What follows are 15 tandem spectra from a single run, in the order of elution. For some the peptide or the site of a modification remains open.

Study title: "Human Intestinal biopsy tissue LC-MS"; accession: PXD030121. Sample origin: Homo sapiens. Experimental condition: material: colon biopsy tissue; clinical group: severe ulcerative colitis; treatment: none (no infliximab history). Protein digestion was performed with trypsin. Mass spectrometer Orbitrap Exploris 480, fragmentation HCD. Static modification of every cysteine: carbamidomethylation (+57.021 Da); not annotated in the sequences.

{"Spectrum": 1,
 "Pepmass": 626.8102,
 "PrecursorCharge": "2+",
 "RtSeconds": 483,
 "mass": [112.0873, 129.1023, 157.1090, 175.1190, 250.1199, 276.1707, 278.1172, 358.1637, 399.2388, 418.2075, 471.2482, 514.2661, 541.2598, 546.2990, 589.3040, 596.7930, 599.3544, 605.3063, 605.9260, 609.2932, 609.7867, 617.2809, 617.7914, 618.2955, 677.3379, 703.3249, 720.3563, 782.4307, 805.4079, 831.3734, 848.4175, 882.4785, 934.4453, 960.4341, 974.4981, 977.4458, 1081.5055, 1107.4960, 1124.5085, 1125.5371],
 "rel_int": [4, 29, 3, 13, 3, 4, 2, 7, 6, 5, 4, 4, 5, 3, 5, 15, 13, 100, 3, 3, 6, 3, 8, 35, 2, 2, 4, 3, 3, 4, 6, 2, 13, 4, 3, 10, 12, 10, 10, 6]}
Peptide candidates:
1. KFEQMK(carb)QDR (high, 85%)
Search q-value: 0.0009; Neutral mass: 1251.606 Da; Residues whose order the peaks leave open: Q7-D8
Annotated peaks: y(1) at 175.1190; y(3) at 418.2075; y(4) at 589.3040; y(5) at 720.3563; y(6) at 848.4175; y(7) at 977.4458; y(8) at 1124.5085; b(2) at 276.1707; y(1)-H2O at 157.1090; y(5)-NH3 at 703.3249; y(6)-NH3 at 831.3734; y(7)-NH3 at 960.4341; y(8)-NH3 at 1107.4960; precursor-H2O²⁺ at 617.7914; precursor-NH3²⁺ at 618.2955; imm R-NH3 at 112.0873

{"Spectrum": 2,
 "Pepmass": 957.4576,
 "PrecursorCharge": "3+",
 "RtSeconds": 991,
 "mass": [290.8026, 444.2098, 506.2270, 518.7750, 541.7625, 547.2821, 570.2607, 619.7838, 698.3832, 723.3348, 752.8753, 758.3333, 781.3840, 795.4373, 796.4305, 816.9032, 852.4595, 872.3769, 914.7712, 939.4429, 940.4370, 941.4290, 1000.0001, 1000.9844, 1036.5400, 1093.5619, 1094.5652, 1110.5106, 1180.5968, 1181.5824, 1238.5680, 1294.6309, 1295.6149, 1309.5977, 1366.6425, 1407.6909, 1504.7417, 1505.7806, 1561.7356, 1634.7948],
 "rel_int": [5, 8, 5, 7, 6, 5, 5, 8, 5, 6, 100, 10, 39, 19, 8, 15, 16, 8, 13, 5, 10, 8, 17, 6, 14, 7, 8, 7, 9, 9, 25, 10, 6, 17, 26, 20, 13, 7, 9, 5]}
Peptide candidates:
1. GAP(ox)GEKGEGGP(ox)P(ox)GVAGPP(ox)GGSGP(ox)AGPP(ox)GPQGVK (very low, 30%)
Neutral mass: 2869.351 Da
Annotated peaks: y(7) at 698.3832; y(8) at 795.4373; y(9) at 852.4595; y(11) at 1036.5400; y(11)²⁺ at 518.7750; y(12) at 1093.5619; y(12)²⁺ at 547.2821; y(13) at 1180.5968; y(15) at 1294.6309; y(16) at 1407.6909; y(17) at 1504.7417; y(17)²⁺ at 752.8753; y(18)²⁺ at 781.3840; y(19)²⁺ at 816.9032; y(31)³⁺ at 914.7712; b(13)²⁺ at 570.2607; b(14) at 1238.5680; b(14)²⁺ at 619.7838; b(15) at 1309.5977; b(16) at 1366.6425; b(17)-H2O²⁺ at 723.3348; int(EKGE) at 444.2098; y(12) 13C at 1094.5652

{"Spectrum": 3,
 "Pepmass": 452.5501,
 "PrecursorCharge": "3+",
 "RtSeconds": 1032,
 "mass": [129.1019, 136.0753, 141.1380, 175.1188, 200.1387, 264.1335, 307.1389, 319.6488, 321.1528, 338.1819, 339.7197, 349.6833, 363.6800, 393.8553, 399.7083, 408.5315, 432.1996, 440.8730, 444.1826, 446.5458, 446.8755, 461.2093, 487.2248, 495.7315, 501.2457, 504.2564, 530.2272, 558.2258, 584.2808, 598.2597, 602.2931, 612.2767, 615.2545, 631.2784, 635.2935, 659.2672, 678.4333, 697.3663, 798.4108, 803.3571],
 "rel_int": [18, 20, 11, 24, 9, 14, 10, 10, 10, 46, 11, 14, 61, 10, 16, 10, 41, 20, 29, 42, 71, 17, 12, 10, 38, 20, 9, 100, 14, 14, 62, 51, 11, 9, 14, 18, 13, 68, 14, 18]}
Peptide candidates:
1. DRDGNTLT(-h2o)YYR (moderate, 65%)
Neutral mass: 1354.628 Da
Annotated peaks: y(1) at 175.1188; y(2) at 338.1819; y(3) at 501.2457; y(4) at 584.2808; y(5) at 697.3663; y(6) at 798.4108; y(6)²⁺ at 399.7083; b(4) at 444.1826; b(5) at 558.2258; b(6) at 659.2672; y(2)-NH3 at 321.1528; a(5) at 530.2272; a(6) at 631.2784; precursor-H2O³⁺ at 446.5458; precursor-NH3³⁺ at 446.8755; imm Y at 136.0753

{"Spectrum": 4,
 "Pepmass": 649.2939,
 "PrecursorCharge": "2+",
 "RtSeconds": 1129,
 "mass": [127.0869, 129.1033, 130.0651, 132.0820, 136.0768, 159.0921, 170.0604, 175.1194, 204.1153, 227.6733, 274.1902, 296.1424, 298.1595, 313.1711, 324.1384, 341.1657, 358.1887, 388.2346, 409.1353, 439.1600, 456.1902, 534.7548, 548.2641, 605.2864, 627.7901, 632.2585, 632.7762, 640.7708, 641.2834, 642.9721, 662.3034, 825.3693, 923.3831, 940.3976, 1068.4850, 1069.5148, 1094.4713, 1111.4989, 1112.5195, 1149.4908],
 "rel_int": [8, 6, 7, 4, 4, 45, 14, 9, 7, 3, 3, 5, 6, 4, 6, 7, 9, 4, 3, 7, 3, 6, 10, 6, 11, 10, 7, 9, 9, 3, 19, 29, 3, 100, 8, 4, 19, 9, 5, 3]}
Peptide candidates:
1. WK(carb)DYNCNVR (high, 90%)
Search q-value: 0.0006; Neutral mass: 1296.573 Da; Residues whose order the peaks leave open: none
Annotated peaks: y(1) at 175.1194; y(2) at 274.1902; y(3) at 388.2346; y(4) at 548.2641; y(5) at 662.3034; y(6) at 825.3693; y(7) at 940.3976; y(8) at 1111.4989; b(2) at 358.1887; y(8)-NH3 at 1094.4713; b(2)-NH3 at 341.1657; b(3)-NH3 at 456.1902; imm Y at 136.0768; imm W at 159.0921

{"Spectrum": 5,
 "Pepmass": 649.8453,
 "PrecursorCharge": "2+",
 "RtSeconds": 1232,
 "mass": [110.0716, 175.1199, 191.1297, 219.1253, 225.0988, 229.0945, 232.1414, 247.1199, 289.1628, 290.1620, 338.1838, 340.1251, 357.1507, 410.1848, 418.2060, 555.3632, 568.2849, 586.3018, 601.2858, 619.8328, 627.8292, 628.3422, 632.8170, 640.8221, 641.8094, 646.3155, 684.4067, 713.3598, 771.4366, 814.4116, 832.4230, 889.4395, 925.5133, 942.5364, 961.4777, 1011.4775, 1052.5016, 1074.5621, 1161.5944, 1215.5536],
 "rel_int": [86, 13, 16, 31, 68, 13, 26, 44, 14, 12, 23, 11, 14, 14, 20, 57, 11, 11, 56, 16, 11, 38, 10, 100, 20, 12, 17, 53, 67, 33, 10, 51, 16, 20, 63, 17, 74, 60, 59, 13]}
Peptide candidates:
1. NNQK(carb)SEPLIGR (high, 90%)
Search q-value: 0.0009; Neutral mass: 1297.676 Da; Residues whose order the peaks leave open: P7-I9
Annotated peaks: y(1) at 175.1199; y(2) at 232.1414; y(5) at 555.3632; y(6) at 684.4067; y(7) at 771.4366; y(8) at 942.5364; b(2) at 229.0945; b(3) at 357.1507; y(8)-NH3 at 925.5133; b(3)-NH3 at 340.1251

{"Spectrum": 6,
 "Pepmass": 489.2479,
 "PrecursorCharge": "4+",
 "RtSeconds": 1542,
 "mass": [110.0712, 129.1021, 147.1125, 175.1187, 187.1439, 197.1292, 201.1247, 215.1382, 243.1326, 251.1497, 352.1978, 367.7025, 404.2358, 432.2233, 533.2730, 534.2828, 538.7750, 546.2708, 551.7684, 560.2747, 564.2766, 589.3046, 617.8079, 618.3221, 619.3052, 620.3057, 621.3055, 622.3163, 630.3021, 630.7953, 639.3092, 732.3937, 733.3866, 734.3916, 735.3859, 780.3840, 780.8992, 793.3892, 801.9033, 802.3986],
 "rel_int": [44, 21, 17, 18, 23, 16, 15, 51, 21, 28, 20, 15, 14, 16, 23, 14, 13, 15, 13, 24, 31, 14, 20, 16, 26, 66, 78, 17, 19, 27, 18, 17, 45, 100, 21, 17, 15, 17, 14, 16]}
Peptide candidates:
1. TLHPDLGTDKDK(carb)EQWK (low, 40%)
2. TLHPDLGTDK(carb)DKEQWK (low, 40%)
The doubt is over which residue is modified.
Neutral mass: 1952.962 Da
Annotated peaks under the best match: y(1) at 147.1125; y(8)²⁺ at 560.2747; y(10)²⁺ at 639.3092; y(13)²⁺ at 801.9033; b(2) at 215.1382; b(3) at 352.1978; b(5) at 564.2766; b(7) at 734.3916; y(1)-H2O at 129.1021; y(8)-NH3²⁺ at 551.7684; y(10)-H2O²⁺ at 630.3021; y(10)-NH3²⁺ at 630.7953; y(13)-NH3²⁺ at 793.3892; b(2)-H2O at 197.1292; b(5)-H2O at 546.2708; b(14)-H2O²⁺ at 802.3986; a(2) at 187.1439; int(LH) at 251.1497; imm H at 110.0712

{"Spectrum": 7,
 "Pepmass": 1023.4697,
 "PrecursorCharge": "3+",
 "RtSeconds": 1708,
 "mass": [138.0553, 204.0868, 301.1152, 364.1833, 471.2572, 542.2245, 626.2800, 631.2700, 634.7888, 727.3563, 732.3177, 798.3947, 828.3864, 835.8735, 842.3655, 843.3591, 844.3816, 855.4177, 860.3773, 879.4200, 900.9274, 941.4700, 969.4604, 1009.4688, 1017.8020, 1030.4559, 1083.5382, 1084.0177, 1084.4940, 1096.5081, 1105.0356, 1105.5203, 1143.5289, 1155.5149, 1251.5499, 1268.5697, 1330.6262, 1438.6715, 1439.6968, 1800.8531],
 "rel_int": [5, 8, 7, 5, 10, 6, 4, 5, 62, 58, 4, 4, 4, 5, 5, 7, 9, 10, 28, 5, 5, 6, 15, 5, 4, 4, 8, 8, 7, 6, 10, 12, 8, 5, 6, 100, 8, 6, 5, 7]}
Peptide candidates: no confident match
Neutral mass: 3067.387 Da

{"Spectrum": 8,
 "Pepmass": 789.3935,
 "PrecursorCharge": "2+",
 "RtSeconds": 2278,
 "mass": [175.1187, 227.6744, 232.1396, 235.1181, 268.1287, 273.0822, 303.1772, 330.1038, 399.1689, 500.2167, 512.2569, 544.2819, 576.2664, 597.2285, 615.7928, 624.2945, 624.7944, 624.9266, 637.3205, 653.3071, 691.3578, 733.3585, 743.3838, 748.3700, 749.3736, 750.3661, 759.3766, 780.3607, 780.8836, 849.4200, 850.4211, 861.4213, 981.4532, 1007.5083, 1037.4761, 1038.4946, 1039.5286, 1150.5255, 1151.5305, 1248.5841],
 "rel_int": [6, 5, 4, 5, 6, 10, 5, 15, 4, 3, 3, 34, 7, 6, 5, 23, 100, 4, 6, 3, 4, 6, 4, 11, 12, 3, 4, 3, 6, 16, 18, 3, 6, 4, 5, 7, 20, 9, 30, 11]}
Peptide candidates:
1. (carb)-QLEAETGCKIMVR (very low, 15%)
2. QLEAETGCK(carb)IMVR (very low, 10%)
The doubt is over which residue is modified.
Neutral mass: 1576.772 Da
Annotated peaks under the best match: y(1) at 175.1187; b(2)-NH3 at 268.1287; precursor-NH3²⁺ at 780.8836

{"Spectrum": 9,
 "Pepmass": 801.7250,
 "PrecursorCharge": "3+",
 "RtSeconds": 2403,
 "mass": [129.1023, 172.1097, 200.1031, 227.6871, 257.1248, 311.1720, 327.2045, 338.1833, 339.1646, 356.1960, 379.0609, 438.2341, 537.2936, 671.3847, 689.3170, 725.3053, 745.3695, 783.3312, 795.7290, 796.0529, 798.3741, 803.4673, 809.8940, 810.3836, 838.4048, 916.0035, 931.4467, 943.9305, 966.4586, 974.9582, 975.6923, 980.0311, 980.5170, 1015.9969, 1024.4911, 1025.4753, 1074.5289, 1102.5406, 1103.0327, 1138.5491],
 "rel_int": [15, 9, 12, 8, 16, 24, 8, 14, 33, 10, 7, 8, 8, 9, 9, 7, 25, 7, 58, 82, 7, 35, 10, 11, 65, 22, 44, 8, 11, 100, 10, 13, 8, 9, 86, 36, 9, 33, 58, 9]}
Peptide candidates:
1. QAGVVSWGEGCAQPNRPGIYTR (high, 90%)
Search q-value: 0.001; Neutral mass: 2402.153 Da; Residues whose order the peaks leave open: Q1-A2, G10-Q13, P14-R22
Annotated peaks: y(9)²⁺ at 537.2936; y(13)²⁺ at 745.3695; y(14)²⁺ at 809.8940; y(15)²⁺ at 838.4048; y(16)²⁺ at 931.4467; y(17)²⁺ at 974.9582; y(18)²⁺ at 1024.4911; y(20)²⁺ at 1102.5406; b(2) at 200.1031; b(3) at 257.1248; b(4) at 356.1960; y(17)-NH3²⁺ at 966.4586; b(4)-H2O at 338.1833; b(4)-NH3 at 339.1646; b(5)-NH3 at 438.2341; a(2) at 172.1097; precursor-H2O³⁺ at 795.7290; precursor-NH3³⁺ at 796.0529; int(AGVV) at 327.2045; y(20)²⁺ 13C at 1103.0327

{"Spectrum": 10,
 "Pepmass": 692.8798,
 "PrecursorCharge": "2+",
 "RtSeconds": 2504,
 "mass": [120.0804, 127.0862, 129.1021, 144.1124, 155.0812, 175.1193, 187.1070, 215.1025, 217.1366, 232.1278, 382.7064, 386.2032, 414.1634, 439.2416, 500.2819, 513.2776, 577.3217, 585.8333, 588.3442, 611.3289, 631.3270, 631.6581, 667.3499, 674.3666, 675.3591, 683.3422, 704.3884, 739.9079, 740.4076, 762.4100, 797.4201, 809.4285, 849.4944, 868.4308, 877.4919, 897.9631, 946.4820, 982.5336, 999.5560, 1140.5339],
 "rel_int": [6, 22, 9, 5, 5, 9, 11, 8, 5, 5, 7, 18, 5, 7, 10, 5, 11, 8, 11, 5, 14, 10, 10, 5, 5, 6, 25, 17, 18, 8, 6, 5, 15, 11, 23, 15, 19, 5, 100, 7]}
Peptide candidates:
1. DVK(carb)PSNILVNSR (low, 40%)
Neutral mass: 1383.745 Da
Annotated peaks: y(1) at 175.1193; y(5) at 588.3442; y(9) at 999.5560; y(9)²⁺ at 500.2819; y(10)²⁺ at 585.8333; b(2) at 215.1025; b(3) at 386.2032; b(7) at 797.4201; y(9)-NH3 at 982.5336; y(10)-NH3²⁺ at 577.3217; a(2) at 187.1070

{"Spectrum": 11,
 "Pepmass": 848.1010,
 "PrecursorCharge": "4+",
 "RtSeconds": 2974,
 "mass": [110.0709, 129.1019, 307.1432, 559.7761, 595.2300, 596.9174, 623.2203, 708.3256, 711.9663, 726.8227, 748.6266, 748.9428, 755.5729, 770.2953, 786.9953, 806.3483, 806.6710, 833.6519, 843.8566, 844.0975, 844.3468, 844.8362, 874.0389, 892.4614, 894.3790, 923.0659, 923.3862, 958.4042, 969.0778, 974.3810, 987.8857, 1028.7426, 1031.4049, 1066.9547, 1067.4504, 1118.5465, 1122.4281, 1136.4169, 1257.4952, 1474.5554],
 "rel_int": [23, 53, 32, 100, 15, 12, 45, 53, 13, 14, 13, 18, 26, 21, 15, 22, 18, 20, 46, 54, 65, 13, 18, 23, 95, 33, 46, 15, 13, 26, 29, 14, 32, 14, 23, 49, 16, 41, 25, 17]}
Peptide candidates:
1. CEVN(-nh3)HFGFGPEGCKPCDCHPEGSLSLQCK (very low, 35%)
Neutral mass: 3388.375 Da
Annotated peaks: y(2) at 307.1432; y(8) at 892.4614; y(10) at 1118.5465; y(10)²⁺ at 559.7761; y(12)²⁺ at 708.3256; y(15)²⁺ at 894.3790; y(18)²⁺ at 1066.9547; y(20)³⁺ at 786.9953; y(23)³⁺ at 874.0389; y(24)³⁺ at 923.0659; b(5) at 623.2203; b(6) at 770.2953; b(8) at 974.3810; b(9) at 1031.4049; b(11) at 1257.4952; b(13) at 1474.5554; b(17)²⁺ at 987.8857; b(19)²⁺ at 1136.4169; y(1)-H2O at 129.1019; a(5) at 595.2300; precursor-NH3⁴⁺ at 843.8566; imm H at 110.0709; y(18)²⁺ 13C at 1067.4504

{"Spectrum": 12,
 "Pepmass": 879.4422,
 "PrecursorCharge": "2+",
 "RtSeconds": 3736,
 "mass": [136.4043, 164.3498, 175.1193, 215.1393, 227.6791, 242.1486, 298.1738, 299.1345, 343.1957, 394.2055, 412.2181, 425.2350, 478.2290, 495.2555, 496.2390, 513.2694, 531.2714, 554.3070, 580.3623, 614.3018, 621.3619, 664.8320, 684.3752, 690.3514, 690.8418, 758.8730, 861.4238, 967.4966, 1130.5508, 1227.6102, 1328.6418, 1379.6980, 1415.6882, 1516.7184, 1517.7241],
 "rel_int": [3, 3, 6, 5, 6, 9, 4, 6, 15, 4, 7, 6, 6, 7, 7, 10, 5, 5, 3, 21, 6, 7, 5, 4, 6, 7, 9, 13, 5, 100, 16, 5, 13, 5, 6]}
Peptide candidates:
1. GALTSTPYSPTQHLER (very high, 99%)
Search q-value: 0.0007; Neutral mass: 1756.870 Da; Residues whose order the peaks leave open: G1-L3, S9-Q12, H13-E15
Annotated peaks: y(1) at 175.1193; y(4) at 554.3070; y(8) at 967.4966; y(9) at 1130.5508; y(10) at 1227.6102; y(10)²⁺ at 614.3018; y(11) at 1328.6418; y(11)²⁺ at 664.8320; y(12) at 1415.6882; y(13) at 1516.7184; y(13)²⁺ at 758.8730; b(3) at 242.1486; b(4) at 343.1957; b(6) at 531.2714; b(5)-H2O at 412.2181; b(6)-H2O at 513.2694; int(LT) at 215.1393; y(13) 13C at 1517.7241

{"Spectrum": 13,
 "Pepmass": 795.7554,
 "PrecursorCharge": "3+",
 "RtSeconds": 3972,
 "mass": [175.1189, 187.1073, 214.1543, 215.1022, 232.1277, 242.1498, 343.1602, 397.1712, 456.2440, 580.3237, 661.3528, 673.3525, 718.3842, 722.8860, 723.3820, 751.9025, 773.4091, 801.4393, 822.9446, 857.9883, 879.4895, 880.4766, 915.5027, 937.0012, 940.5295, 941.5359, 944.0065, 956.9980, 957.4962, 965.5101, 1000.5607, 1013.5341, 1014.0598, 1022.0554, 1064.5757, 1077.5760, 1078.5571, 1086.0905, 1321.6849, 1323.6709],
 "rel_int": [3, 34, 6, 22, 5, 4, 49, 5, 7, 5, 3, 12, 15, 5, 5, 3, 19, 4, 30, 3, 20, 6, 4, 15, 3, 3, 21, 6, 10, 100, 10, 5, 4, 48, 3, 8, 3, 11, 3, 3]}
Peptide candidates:
1. DVQIGDIVTVGECRPLSK(carb)TVR (moderate, 75%)
Neutral mass: 2384.244 Da
Annotated peaks: y(1) at 175.1189; y(9)²⁺ at 580.3237; y(11)²⁺ at 673.3525; y(12)²⁺ at 722.8860; y(13)²⁺ at 773.4091; y(14)²⁺ at 822.9446; y(15)²⁺ at 879.4895; y(16)²⁺ at 937.0012; y(17)²⁺ at 965.5101; y(18)²⁺ at 1022.0554; y(19)²⁺ at 1086.0905; b(2) at 215.1022; b(3) at 343.1602; b(4) at 456.2440; y(17)-NH3²⁺ at 956.9980; y(18)-NH3²⁺ at 1013.5341; y(19)-NH3²⁺ at 1077.5760; a(2) at 187.1073; int(QI-CO) at 214.1543; int(QI) at 242.1498; y(12)²⁺ 13C at 723.3820; y(17)-NH3²⁺ 13C at 957.4962

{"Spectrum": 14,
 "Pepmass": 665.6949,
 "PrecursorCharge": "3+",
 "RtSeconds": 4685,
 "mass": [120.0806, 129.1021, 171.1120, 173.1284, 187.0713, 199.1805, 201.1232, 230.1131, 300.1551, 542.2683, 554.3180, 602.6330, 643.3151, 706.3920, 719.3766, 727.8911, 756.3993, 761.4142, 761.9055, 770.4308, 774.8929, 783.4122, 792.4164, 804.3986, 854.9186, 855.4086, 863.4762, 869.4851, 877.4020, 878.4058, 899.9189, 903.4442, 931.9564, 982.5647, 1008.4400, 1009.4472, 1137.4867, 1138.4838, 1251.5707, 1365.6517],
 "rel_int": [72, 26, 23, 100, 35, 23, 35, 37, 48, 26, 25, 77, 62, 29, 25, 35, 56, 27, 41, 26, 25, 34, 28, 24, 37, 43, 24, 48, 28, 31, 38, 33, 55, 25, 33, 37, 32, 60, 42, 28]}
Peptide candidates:
1. EGLIQWDK(carb)LLLTHTER (high, 85%)
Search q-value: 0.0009; Neutral mass: 1994.063 Da; Residues whose order the peaks leave open: E1-G2, I4-Q5, W6-K8, H13-R16
Annotated peaks: y(4) at 542.2683; y(5) at 643.3151; y(6) at 756.3993; y(7) at 869.4851; y(8) at 982.5647; y(11)²⁺ at 727.8911; b(2) at 187.0713; b(3) at 300.1551; y(11)-NH3²⁺ at 719.3766; y(12)-NH3²⁺ at 783.4122

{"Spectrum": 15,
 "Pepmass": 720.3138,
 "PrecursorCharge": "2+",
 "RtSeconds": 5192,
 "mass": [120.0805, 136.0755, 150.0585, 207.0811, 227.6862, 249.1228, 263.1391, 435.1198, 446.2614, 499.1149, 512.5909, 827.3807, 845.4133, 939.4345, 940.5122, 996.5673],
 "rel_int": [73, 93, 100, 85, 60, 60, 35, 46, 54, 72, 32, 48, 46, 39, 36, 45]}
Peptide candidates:
1. TFIFSDLDYMGM (high, 85%)
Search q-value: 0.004; Neutral mass: 1438.613 Da; Residues whose order the peaks leave open: T1-F2, I3-D8, Y9-M10
Annotated peaks: y(1) at 150.0585; y(2) at 207.0811; b(2) at 249.1228; b(8) at 939.4345; imm F at 120.0805; imm Y at 136.0755